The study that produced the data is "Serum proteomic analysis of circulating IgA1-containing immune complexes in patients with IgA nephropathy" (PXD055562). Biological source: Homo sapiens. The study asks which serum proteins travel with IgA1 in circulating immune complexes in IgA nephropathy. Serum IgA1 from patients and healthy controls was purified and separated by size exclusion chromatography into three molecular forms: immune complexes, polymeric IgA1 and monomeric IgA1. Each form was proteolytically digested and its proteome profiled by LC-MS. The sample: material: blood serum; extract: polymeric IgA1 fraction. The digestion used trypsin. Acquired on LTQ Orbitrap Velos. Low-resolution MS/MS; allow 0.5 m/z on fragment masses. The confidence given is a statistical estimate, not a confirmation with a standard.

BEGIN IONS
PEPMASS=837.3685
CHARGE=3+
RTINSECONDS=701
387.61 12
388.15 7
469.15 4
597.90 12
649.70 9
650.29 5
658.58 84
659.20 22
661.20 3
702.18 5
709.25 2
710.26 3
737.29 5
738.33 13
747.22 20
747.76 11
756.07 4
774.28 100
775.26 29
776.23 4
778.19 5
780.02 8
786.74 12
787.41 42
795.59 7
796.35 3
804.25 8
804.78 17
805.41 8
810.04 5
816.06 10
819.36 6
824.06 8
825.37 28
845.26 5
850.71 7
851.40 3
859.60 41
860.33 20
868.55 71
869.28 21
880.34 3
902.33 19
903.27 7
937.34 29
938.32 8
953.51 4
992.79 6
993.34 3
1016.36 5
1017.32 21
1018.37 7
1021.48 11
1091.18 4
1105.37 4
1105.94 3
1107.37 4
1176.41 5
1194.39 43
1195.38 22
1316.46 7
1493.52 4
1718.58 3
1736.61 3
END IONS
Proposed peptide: QDGEKESELEPM[Oxidation]NGEIMDDSLK
Estimated probability: 80%
Lower-ranked matches: QDGEKESELEPMNGEIM[Oxidation]DDSLK (5%)
Localization is not certain.
Source protein: Soluble lamin-associated protein of 75 kDa (FAM169A, Q9Y6X4)
Species: Homo sapiens
Annotation for the leading candidate: {"387.61": "b_7²⁺", "659.20": "a_6", "747.76": "y_13²⁺", "774.28": "b_7", "775.26": "b_7 iso1", "804.78": "y_14²⁺", "845.26": "b_15²⁺", "860.33": "y_15-NH3²⁺ or y_15-H2O²⁺", "868.55": "y_15²⁺", "902.33": "b_16²⁺", "1016.36": "b_9", "1105.37": "y_19²⁺", "1736.61": "y_15"}